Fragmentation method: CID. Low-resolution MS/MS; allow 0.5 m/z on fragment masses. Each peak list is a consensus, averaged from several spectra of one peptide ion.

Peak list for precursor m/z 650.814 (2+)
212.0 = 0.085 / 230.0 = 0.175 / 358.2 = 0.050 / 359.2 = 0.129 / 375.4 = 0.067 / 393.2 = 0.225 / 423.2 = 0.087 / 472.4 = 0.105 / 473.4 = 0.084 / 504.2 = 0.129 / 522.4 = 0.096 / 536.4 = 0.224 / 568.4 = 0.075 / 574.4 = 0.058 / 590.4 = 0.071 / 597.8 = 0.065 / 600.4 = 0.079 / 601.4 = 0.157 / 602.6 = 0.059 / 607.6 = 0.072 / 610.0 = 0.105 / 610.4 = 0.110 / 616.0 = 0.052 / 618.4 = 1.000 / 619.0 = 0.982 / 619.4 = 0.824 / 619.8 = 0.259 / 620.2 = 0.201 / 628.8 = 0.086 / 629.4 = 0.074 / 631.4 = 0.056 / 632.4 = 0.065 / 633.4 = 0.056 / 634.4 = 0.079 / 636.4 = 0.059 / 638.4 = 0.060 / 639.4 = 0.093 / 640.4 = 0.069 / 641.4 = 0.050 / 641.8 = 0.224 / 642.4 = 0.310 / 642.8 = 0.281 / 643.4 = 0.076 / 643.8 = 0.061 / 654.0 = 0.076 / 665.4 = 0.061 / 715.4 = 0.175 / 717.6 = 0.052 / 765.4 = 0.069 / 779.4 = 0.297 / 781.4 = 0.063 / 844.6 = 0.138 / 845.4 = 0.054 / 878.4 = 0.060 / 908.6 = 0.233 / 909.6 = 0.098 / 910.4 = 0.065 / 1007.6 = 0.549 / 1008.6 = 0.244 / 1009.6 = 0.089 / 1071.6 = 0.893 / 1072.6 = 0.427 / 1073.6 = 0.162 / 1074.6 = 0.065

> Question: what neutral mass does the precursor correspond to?
Applying (m/z − 1.00728) × 2 yields 1299.613 Da.

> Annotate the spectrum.
423.2: y(3); 536.4: y(4); 665.4: y(5); 779.4: y(6); 908.6: y(7); 1071.6: y(8); 600.4: y(9)^2; 230.0: b(2); 393.2: b(3); 522.4: b(4); 636.4: b(5); 765.4: b(6); 878.4: b(7); 375.4: b(3)-18; 504.2: b(4)-18; 618.4: b(5)-18; 641.8: precursor-18^2; 909.6: y(7) isotope; 1072.6: y(8) isotope

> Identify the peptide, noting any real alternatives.
- TKYENELTM[Oxidation]R | 99%

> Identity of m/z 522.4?
Peak at m/z 522.4, assigned b(4): the first 4 residues (TKYE), charge 1+.

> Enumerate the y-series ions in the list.
y3, y4, y5, y6, y7, y8 and y9.

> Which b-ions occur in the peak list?
b2, b3, b4, b5, b6 and b7.